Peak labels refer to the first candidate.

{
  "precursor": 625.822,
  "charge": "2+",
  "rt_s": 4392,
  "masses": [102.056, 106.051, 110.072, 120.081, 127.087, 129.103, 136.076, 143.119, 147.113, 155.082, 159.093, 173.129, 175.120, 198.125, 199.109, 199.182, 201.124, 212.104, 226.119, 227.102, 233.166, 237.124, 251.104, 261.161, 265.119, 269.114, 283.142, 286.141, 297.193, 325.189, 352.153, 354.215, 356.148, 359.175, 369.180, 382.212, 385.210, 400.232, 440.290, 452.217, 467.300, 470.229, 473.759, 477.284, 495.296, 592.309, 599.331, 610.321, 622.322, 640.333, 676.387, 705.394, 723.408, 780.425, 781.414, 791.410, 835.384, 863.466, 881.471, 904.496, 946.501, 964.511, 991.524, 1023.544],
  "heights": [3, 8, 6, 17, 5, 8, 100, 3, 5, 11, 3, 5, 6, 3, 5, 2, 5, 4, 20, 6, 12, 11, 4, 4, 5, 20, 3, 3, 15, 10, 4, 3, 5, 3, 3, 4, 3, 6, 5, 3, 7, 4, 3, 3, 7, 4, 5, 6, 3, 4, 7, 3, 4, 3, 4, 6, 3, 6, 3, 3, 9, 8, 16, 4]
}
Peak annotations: 106.051 y1 | 269.114 y2 | 155.082 b2 | 226.119 b3 | 325.189 b4 | 382.212 b5 | 495.296 b6 | 610.321 b7 | 723.408 b8 | 780.425 b9 | 881.471 b10 | 251.104 y2-H2O | 352.153 y3-H2O | 477.284 b6-H2O | 592.309 b7-H2O | 705.394 b8-H2O | 863.466 b10-H2O | 964.511 b11-H2O | 127.087 a2 | 198.125 a3 | 297.193 a4 | 354.215 a5 | 467.300 a6 | 237.124 internal TY-CO | 265.119 internal TY | 286.141 internal GID | 385.210 internal VGID | 136.076 immonium Y
Plausible peptides:
  GPAVGIDLGTTYS, very high, 99%
Molecular formula: C55H87N13O20
Protein match: Heat shock cognate 71 kDa protein (HSPA8, P11142)
Position in protein: 4-16
Organism: Homo sapiens
Termini: one end was not made by the enzyme
Stretches of unproven order: G1-P2

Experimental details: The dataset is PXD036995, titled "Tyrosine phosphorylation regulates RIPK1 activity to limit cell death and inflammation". Sample: Homo sapiens. Conditions of this sample: strain: HEK293T; material: cells; genotype: overexpression of Flag-tagged human RIPK1; treatment: anti-Flag pull-down of Flag-RIPK1; extract: anti-Flag immunoprecipitate, in-gel tryptic digest. Proteins were digested with trypsin. These are HCD spectra acquired on Orbitrap Fusion.